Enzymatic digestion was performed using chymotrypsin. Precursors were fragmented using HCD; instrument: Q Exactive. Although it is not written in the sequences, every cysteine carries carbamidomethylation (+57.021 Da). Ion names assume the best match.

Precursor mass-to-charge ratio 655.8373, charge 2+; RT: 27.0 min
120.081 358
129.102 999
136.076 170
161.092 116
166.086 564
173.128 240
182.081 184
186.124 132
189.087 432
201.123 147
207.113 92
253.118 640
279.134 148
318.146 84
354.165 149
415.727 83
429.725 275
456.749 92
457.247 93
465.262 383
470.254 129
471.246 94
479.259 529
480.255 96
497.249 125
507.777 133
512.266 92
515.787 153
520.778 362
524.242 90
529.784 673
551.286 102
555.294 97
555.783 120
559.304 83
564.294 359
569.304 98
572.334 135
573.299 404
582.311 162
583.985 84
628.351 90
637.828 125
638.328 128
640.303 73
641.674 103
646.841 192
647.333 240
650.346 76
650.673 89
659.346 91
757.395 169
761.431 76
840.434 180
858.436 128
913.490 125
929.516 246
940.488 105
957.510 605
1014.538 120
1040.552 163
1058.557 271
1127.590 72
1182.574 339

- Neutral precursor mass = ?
  1309.660 Da [(m/z − 1.00728) × 2].

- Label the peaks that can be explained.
  120.081 = Imm-F, 161.092 = int. TS-CO, 166.086 = y1, 173.128 = int. TV-CO, 186.124 = b2, 189.087 = int. TS, 201.123 = int. TV, 253.118 = y2, 354.165 = y3, 429.725 = b8++, 470.254 = b9-H2O++, 479.259 = b9++, 520.778 = b10-H2O++, 529.784 = b10++, 564.294 = b11-H2O++, 573.299 = b11++, 628.351 = b6, 757.395 = b7, 840.434 = b8-H2O, 858.436 = b8, 929.516 = a9, 957.510 = b9, 1040.552 = b10-H2O, 1058.557 = b10, 1182.574 = y11

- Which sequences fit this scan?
  KGANRTETVTSF
Confidence: 99%

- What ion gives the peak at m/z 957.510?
  Peak m/z 957.510 -> b9: the first 9 residues (KGANRTETV), charge 1+.